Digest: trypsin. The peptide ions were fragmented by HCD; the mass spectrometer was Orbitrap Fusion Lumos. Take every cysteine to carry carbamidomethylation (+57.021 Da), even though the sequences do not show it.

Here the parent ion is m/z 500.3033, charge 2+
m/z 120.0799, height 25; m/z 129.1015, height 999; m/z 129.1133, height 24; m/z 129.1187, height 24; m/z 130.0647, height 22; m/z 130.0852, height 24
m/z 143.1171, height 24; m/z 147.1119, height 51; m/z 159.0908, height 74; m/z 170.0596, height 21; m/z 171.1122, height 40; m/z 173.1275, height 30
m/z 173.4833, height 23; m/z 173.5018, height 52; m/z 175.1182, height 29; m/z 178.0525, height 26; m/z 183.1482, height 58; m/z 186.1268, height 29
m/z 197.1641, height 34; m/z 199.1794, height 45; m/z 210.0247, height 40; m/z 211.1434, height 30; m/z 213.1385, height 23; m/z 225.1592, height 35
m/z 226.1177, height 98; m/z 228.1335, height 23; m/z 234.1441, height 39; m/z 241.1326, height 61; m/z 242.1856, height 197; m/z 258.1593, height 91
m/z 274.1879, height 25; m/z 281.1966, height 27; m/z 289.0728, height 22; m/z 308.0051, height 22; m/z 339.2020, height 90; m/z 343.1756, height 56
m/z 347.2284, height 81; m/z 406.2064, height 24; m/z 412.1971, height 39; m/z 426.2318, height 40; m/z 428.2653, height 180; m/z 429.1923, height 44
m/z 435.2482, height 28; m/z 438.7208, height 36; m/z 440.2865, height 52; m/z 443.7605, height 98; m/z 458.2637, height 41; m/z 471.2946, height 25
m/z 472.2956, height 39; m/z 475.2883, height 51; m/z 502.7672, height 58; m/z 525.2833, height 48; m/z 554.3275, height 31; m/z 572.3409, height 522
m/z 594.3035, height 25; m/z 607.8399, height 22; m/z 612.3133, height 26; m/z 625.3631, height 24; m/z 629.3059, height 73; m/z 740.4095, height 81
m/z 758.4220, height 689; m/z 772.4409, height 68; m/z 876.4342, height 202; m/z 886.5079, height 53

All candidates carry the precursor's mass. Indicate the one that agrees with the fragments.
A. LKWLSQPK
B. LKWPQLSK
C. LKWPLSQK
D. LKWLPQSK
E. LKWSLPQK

B
A count of matched b and y ions gives 7 for A, 10 for B, 8 for C, 8 for D and 7 for E.

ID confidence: near certain
Explained peaks:
147.11 → y1
234.14 → y2
347.23 → y3
475.29 → y4
572.34 → y5
758.42 → y6
886.51 → y7
443.76 → y7++
242.19 → b2
428.27 → b3
129.10 → y1-H2O
130.09 → y1-NH3
458.26 → y4-NH3
554.33 → y5-H2O
740.41 → y6-H2O
435.25 → y7-NH3++
225.16 → b2-NH3
226.12 → PQ internal
339.20 → PQL internal
412.20 → WPQ internal
426.23 → PQLS internal
525.28 → WPQL internal
159.09 → imm. W